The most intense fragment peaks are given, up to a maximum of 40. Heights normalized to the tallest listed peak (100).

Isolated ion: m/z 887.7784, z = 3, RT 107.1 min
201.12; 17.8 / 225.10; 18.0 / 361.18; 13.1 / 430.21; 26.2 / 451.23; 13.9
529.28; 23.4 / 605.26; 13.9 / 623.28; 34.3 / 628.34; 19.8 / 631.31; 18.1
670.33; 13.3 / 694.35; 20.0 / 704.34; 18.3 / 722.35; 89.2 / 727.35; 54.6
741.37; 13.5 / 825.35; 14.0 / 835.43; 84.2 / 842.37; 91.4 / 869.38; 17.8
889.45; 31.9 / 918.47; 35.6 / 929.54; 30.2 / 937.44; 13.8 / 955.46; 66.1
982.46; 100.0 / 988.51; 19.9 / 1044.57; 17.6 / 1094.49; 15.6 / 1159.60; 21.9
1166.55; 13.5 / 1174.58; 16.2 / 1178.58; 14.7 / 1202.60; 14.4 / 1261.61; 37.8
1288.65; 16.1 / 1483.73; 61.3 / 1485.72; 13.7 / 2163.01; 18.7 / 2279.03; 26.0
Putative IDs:
1. LAGHEDVIM(ox)PVPAFNVIN(deam)GGSHAGNK (good, 90%)
Modifications: oxidation on M9 and deamidation on N18 | Formula: C116H181N33O37S | Precursor mass error: +4.4 ppm | Explained intensity: 66% | Protein: Enolase (ENO, Q27877) | Organism: Schistosoma mansoni | Observed mass: 2660.313 Da
Ion assignments:
y(7): 670.33
y(8): 727.35
y(9): 842.37
y(10): 955.46
y(15): 1483.73
b(6): 623.28
b(7): 722.35
b(8): 835.43
b(9): 982.46
b(11): 1178.58
y(9)-NH3: 825.35
y(10)-H2O: 937.44
b(6)-H2O: 605.26
b(7)-H2O: 704.34
b(9)-CH4SO: 918.47
a(7): 694.35
internal SH: 225.10
internal PAFN: 430.21
internal PAFNV: 529.28

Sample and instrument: The specimen is from Schistosoma mansoni. Conditions of this sample: material: male head; time: adult, 45 days after mouse infection; sex: male. Digest: trypsin.